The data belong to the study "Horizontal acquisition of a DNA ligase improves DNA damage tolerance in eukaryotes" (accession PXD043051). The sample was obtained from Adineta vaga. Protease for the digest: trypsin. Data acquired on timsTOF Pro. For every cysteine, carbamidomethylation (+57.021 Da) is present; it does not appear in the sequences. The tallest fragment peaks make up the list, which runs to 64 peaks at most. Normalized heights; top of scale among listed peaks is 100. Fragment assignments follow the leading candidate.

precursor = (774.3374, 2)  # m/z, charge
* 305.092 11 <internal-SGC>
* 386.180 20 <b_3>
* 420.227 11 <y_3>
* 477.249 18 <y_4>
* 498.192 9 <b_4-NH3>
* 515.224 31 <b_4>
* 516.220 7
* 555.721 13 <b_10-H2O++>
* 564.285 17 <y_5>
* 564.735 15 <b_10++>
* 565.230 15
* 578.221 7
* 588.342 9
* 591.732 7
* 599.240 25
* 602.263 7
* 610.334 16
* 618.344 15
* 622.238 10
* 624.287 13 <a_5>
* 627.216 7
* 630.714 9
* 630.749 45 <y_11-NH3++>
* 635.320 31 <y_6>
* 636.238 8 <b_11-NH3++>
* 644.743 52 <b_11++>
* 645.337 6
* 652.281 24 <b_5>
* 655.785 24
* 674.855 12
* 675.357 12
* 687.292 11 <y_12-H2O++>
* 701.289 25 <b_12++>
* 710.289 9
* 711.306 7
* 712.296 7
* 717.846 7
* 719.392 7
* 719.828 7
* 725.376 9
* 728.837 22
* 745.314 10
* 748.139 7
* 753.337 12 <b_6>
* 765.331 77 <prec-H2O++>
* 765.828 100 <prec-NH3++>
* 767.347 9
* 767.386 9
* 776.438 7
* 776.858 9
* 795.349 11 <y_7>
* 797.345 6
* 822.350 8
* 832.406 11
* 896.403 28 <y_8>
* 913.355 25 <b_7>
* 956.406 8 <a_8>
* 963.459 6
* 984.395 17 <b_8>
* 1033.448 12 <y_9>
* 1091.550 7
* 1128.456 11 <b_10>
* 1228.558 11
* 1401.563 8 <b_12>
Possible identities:
* RNDEHTCASGCLK	50%
* RNDEHTCASGCIK	50%
The sequence fits with Ile and with Leu.